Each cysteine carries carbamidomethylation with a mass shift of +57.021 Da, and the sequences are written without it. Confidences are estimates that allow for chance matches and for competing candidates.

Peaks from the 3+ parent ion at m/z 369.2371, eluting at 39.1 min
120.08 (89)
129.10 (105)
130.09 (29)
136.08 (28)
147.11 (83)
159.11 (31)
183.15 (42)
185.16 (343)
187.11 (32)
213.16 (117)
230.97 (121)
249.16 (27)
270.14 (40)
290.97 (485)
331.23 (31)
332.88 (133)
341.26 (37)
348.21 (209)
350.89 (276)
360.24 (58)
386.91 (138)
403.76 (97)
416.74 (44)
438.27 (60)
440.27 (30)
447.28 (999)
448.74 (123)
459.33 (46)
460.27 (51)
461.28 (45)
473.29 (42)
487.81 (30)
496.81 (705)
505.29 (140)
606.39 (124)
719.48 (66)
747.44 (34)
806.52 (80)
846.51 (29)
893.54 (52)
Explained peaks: 147.11: y1 +K | 331.23: y3 +AL | 459.33: y4 +K | 606.39: y5 +F | 719.48: y6 +L | 360.24: y6^2+ | 806.52: y7 +S | 403.76: y7^2+ | 893.54: y8 +S | 447.28: y8^2+ | 496.81: y9^2+ +V | 213.16: b2 +IV | 846.51: b8 | 129.10: y1-18 | 130.09: y1-17 | 438.27: y8-18^2+ | 487.81: y9-18^2+ | 185.16: a2 | 159.11: internal VS-28 | 187.11: internal VS | 120.08: immonium F
Candidate: IVSSLFKALK
Estimated confidence: 0.99
Formula: C53H92N12O13 | Explained intensity: 61% | Backbone bonds with an ion: 9 of 9 | Residues the ladder does not order: none

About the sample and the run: Sample details: run type: standard. Fragmentation was carried out by HCD. No biological sample was used; the peptides were synthesised.